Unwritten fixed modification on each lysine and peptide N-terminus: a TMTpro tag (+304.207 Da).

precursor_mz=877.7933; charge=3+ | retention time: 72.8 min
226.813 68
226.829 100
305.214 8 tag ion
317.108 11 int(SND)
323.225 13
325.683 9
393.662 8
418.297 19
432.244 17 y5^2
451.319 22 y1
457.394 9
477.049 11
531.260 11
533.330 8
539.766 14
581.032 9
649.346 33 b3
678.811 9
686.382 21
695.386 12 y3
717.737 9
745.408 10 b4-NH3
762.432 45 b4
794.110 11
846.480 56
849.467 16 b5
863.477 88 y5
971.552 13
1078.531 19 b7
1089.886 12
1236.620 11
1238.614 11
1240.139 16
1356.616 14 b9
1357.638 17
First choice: NTELSNDYDVLTVPADEK
Probability correct: 0.90
PTMs: only the fixed ones | Chemical formula: C102[13C]14H185N23[15N]4O41 | Calculated monoisotopic mass: 2630.3572 Da | Precursor error: +0.3 ppm | Bond coverage: 8 of 17 | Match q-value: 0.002 | Protein match: Protein-tyrosine phosphatase 2 (Bd1204, Q6MNP0) | Measured neutral mass: 2630.358 Da

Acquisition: Organism(s): Bdellovibrio bacteriovorus HD100. Sample details: strain: HD100 and K-12 MG1655; material: cell pellet; genotype: wild type; medium: Ca/HEPES buffer. Proteins were proteolysed with trypsin. Which instrument? Orbitrap Fusion Lumos.